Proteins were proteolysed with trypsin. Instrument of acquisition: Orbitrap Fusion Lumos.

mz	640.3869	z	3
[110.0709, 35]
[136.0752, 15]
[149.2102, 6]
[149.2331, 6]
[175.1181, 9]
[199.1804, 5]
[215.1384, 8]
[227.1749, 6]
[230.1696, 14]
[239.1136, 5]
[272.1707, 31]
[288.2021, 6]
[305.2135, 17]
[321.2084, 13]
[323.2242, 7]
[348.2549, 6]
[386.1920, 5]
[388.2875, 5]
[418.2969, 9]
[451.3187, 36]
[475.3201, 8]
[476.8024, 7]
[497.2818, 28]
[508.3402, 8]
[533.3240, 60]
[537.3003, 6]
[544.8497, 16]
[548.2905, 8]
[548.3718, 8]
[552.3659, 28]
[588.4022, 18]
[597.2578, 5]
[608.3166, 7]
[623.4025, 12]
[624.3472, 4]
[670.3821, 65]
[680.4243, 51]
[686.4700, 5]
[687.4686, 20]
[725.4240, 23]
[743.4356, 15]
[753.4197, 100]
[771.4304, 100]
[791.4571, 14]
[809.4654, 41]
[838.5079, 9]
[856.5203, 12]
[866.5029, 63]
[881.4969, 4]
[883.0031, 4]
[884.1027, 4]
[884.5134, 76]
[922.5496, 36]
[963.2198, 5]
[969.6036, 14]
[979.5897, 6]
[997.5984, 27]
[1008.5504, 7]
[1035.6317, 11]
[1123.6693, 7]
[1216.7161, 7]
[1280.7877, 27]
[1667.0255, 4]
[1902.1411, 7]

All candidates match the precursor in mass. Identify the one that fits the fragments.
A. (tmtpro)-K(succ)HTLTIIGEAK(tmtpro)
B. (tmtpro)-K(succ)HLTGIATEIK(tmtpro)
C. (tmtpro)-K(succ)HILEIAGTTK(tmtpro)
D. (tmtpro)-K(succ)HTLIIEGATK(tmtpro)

(tmtpro)-K(succ)HTLIIEGATK(tmtpro), labeled D. Looking at matched b and y ions, we get 6 for A, 5 for B, 4 for C and 12 for D.

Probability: 90%
Explained peaks: immonium H 110.0709, internal LI-28 199.1804, internal TL 215.1384, internal LI 227.1749, internal HT 239.1136, tag ion 305.2135, y1 451.3187, b1 533.3240, y2 552.3659, y3 623.4025, b2 670.3821, y4 680.4243, a3 743.4356, b3-18 753.4197, b3 771.4304, y5-18 791.4571, y5 809.4654, a4 856.5203, b4-18 866.5029, b4 884.5134, y6 922.5496, a5 969.6036, b5-18 979.5897, b5 997.5984, y7 1035.6317